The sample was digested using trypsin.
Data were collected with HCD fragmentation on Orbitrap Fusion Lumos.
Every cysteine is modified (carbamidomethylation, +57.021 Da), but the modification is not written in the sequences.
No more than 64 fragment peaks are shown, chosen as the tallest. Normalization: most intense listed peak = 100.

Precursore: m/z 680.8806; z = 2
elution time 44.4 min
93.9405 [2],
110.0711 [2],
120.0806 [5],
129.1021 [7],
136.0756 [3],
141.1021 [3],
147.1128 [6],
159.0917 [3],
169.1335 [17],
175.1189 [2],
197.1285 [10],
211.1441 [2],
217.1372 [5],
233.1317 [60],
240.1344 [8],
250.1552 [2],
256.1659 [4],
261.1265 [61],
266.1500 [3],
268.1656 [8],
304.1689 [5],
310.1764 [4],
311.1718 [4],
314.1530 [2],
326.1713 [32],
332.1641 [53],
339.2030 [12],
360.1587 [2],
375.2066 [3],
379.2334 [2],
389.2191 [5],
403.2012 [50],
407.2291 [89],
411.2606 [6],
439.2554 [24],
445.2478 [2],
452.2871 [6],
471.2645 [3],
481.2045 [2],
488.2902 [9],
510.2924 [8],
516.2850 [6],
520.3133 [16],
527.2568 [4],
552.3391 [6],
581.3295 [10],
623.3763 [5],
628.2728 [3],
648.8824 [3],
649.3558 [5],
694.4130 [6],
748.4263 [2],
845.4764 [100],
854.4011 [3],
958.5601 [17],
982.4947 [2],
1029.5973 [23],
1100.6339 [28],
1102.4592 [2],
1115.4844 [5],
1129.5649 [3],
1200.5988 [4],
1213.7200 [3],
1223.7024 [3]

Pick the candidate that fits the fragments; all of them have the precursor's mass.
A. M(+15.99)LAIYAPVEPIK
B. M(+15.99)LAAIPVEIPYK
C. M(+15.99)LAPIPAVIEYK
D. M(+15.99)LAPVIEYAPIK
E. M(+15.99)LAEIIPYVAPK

B, M(+15.99)LAAIPVEIPYK. A count of matched b and y ions gives 7 for A, 15 for B, 7 for C, 6 for D and 6 for E.

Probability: 99%
Peak assignments: 147.11 -> y1 +K | 310.18 -> y2 +Y | 407.23 -> y3 +P | 520.31 -> y4 +I | 649.36 -> y5 +E | 748.43 -> y6 +V | 845.48 -> y7 +P | 958.56 -> y8 +I | 1029.60 -> y9 +A | 1100.63 -> y10 +A | 1213.72 -> y11 +L | 261.13 -> b2 +M(+15.99)L | 332.16 -> b3 +A | 403.20 -> b4 +A | 516.29 -> b5 +I | 129.10 -> y1-H2O | 389.22 -> y3-H2O | 197.13 -> b2-CH4SO | 268.17 -> b3-CH4SO | 314.15 -> b3-H2O | 339.20 -> b4-CH4SO | 452.29 -> b5-CH4SO | 233.13 -> a2 | 304.17 -> a3 | 375.21 -> a4 | 488.29 -> a5 | 648.88 -> prec-CH4SO++ | 211.14 -> internal IP | 256.17 -> internal LAA | 326.17 -> internal PVE | 439.26 -> internal IPVE | 136.08 -> immonium Y